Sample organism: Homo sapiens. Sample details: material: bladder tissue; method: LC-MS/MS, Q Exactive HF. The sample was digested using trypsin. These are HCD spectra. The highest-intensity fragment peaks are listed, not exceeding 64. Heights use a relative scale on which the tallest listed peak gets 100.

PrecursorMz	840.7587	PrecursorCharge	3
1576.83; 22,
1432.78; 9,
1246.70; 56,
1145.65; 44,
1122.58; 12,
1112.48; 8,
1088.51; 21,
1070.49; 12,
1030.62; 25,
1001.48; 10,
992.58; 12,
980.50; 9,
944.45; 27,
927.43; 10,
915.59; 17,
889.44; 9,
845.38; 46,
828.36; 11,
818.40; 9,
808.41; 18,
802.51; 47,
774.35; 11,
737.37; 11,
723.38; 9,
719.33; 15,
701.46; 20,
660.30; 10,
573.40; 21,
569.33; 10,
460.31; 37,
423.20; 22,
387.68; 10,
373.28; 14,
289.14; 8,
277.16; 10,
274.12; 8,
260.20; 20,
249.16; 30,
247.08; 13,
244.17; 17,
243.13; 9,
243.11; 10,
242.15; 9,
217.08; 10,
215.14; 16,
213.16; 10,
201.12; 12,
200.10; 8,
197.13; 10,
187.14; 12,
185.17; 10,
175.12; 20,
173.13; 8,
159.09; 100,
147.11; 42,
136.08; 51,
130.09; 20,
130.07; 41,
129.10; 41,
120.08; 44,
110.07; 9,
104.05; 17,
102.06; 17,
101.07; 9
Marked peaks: y1 147.11; y2 260.20; y3 373.28; y3++ 187.14; y4 460.31; y5 573.40; y6 701.46; y7 802.51; y8 915.59; y9 1030.62; y10 1145.65; y11 1246.70; y12 1432.78; y14 1576.83; b2 289.14; b5 660.30; b6 774.35; b6++ 387.68; b7 845.38; b7++ 423.20; b8 944.45; b9 1001.48; b10 1088.51; y1-H2O 129.10; y1-NH3 130.09; b7-NH3 828.36; b8-NH3 927.43; b10-H2O 1070.49; int. LS-CO 173.13; int. LT-H2O 197.13; int. LS 201.12; int. LT 215.14; int. TD 217.08; int. QL 242.15; int. EL 243.13; int. SW 274.12; Imm-Q 101.07; Imm-E 102.06; Imm-W 159.09
Rank 1: C(+57.02)KELENAVGSWTDDLTQLSLLK - very strong, 99%
Mods: carbamidomethylation on C1 | Molecular formula: C109H178N28O38S | Calculated mass: 2519.2578 Da | Mass error: -1.4 ppm | Matched intensity: 67% | Neutral mass: 2519.254 Da